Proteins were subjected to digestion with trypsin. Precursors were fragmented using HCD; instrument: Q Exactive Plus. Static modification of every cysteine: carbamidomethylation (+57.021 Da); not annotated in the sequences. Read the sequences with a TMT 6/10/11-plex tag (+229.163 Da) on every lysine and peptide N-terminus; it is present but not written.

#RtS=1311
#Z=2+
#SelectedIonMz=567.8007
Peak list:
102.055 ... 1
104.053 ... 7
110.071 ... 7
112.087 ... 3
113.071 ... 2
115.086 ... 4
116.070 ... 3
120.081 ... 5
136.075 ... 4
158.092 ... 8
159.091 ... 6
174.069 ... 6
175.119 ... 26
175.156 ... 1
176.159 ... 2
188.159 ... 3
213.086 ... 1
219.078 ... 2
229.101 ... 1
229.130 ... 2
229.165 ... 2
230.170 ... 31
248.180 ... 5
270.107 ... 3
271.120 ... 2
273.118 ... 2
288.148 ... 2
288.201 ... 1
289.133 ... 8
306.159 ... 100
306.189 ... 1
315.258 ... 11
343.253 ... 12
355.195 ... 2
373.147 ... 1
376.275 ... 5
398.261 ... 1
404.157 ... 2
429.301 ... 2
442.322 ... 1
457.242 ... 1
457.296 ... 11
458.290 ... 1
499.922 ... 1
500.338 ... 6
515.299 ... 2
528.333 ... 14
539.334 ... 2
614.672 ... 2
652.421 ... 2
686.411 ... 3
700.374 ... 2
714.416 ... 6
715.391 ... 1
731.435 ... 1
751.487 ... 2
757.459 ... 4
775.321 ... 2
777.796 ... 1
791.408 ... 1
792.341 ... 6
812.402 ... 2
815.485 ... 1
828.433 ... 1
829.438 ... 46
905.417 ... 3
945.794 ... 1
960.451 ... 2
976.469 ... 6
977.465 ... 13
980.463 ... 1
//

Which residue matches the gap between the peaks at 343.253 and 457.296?
The spacing comes out at 114.043. That corresponds to asparagine (N), residue mass 114.043.

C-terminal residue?
R = arginine.

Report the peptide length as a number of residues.
Residues: 7.

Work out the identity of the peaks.
104.053 [imm. M], 112.087 [imm. R-NH3], 158.092 [y1-NH3], 159.091 [imm. W], 175.119 [y1], 230.170 [whole tag], 288.148 [y2-H2O], 289.133 [y2-NH3], 306.159 [y2], 315.258 [a1], 343.253 [b1], 373.147 [internal AWD], 404.157 [y3-NH3], 429.301 [a2], 457.296 [b2], 500.338 [a3], 528.333 [b3], 714.416 [b4], 775.321 [y6-NH3], 792.341 [y6], 829.438 [b5]

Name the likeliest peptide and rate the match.
#1 INAWDMR, probability 98%

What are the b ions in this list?
b1, b2, b3, b4 and b5.

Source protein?
Thimet oligopeptidase (THOP1, A0A8V1AES1), residues 329 to 335.

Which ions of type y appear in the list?
y1, y2 and y6.

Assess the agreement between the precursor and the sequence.
From the calculated m/z, 567.8000, an error of +1.2 ppm follows.